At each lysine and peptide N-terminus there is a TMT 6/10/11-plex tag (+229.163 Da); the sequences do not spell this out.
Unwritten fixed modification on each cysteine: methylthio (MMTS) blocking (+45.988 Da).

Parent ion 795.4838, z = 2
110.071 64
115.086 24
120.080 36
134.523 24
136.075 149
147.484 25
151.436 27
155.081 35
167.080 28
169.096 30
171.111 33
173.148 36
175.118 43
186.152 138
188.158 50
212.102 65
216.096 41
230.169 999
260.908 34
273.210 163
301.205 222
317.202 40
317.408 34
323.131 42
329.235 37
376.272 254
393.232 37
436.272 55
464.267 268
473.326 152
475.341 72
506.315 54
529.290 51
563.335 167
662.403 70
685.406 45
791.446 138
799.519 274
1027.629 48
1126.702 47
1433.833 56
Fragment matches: 376.272 = y_1; 475.341 = y_2; 799.519 = y_5; 1027.629 = y_7; 1126.702 = y_8; 301.205 = b_1; 464.267 = b_2; 563.335 = b_3; 662.403 = b_4; 791.446 = b_5; 273.210 = a_1; 436.272 = a_2; 212.102 = int. PN; 136.075 = Y immonium; 230.169 = tag ion
Peptide: AYVVEPNLVK
Estimated confidence: secure
Modified residues: only the fixed ones
Molecular formula: C69[13C]8H126N14[15N]2O19
Observed mass: 1588.953 Da
Stretches of unproven order: P6-L8

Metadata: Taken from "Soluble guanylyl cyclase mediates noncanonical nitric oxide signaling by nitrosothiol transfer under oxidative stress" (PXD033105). The study's record names Mus musculus and Rattus norvegicus. Proteolytic enzyme: trypsin. The mass spectrometer was Q Exactive HF.